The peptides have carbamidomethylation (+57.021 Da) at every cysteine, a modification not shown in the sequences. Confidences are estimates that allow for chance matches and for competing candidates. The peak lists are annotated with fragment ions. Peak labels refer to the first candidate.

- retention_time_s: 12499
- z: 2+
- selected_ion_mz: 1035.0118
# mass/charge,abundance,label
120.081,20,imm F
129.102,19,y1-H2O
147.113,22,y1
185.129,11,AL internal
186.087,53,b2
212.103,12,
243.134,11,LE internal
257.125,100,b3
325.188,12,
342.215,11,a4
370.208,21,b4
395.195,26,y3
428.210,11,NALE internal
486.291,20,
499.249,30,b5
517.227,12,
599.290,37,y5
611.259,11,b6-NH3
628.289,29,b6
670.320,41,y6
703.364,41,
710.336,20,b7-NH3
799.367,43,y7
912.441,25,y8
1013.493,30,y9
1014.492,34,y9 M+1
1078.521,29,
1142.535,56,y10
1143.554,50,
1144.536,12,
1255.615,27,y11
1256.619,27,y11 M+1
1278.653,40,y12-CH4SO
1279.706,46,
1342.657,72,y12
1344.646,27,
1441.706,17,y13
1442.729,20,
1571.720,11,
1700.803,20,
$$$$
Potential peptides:
- ANALEEVSIETIEAGFM(+15.99)TK [99%]
Modifications: oxidation on M17
Elemental formula: C89H145N21O33S
Theoretical neutral mass: 2068.0034 Da
Share of listed intensity explained: 73%
Protein: Isocitrate dehydrogenase [NADP] cytoplasmic (IDH1, O75874)
Observed mass: 2068.009 Da
Order not shown by the fragments: A1-N2, G15-F16, M17-T18

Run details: Biological source: Homo sapiens. Experimental condition: method: Q Exactive, LC-MS/MS. The data were collected using HCD fragmentation.